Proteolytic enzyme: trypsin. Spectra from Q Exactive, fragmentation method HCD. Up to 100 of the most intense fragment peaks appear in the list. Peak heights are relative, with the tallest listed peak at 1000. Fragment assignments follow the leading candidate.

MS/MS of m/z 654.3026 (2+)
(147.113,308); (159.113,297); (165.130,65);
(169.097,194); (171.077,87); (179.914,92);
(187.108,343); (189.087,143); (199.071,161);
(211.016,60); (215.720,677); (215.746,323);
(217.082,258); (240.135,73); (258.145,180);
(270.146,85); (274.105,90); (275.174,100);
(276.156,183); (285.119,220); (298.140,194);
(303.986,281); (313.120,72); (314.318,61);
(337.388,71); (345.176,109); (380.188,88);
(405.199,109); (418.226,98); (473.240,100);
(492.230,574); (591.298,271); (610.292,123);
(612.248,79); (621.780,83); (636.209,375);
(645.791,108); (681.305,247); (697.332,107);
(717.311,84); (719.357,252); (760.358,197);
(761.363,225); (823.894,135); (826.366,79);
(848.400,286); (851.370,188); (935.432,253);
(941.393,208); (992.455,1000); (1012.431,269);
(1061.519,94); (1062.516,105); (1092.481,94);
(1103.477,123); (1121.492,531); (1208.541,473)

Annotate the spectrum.
147.113  y1 +K
276.156  y2 +E
405.199  y3 +E
492.230  y4 +S
591.298  y5 +V
719.357  y6 +Q
848.400  y7 +E
935.432  y8 +S
992.455  y9 +G
1121.492  y10 +E
187.108  b2 +VS
717.311  b7
258.145  y2-H2O
1103.477  y10-H2O
169.097  b2-H2O
298.140  b3-H2O
159.113  a2
645.791  precursor-NH3 2+
189.087  int SE-CO
199.071  int SE-H2O
217.082  int SE
274.105  int SEG

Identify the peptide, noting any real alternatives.
VSEGSEQVSEEK [confident, 99%]

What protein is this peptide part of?
Zinc finger E-box-binding homeobox 1 (ZEB1, F1N264), residues 1112 to 1123.